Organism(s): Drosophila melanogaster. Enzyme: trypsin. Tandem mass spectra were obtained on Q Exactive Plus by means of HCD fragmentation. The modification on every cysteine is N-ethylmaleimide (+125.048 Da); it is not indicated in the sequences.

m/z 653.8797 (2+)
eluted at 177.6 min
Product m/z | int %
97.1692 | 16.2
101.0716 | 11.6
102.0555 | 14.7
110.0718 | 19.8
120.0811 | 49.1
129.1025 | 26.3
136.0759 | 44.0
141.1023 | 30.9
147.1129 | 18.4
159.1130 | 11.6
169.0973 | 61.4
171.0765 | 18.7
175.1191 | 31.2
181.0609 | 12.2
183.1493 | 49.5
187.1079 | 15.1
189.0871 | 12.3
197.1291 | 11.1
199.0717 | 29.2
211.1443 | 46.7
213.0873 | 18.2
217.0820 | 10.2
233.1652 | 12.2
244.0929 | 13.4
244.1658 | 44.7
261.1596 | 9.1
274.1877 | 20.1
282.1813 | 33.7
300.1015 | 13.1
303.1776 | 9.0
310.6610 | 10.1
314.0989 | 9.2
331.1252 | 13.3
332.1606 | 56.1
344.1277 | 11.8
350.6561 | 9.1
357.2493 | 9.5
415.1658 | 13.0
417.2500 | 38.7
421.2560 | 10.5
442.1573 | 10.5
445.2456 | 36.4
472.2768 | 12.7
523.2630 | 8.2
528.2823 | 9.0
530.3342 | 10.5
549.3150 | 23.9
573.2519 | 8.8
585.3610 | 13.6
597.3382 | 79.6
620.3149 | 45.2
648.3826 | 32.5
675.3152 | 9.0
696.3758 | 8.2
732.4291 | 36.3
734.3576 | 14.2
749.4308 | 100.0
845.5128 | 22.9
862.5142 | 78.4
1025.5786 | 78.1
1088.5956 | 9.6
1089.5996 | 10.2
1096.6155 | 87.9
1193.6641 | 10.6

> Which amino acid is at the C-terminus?
Arginine, i.e. R.

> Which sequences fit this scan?
LPAYLTVQFVR - confident, 99%

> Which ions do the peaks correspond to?
m/z 101.0716: immonium Q
m/z 120.0811: immonium F
m/z 136.0759: immonium Y
m/z 141.1023: int. PA-CO
m/z 169.0973: int. PA
m/z 175.1191: y1
m/z 183.1493: a2
m/z 211.1443: b2
m/z 274.1877: y2
m/z 282.1813: b3
m/z 332.1606: int. PAY
m/z 417.2500: a4
m/z 421.2560: y3
m/z 445.2456: b4
m/z 549.3150: y4
m/z 597.3382: y10++
m/z 648.3826: y5
m/z 749.4308: y6
m/z 862.5142: y7
m/z 1025.5786: y8
m/z 1096.6155: y9
m/z 1193.6641: y10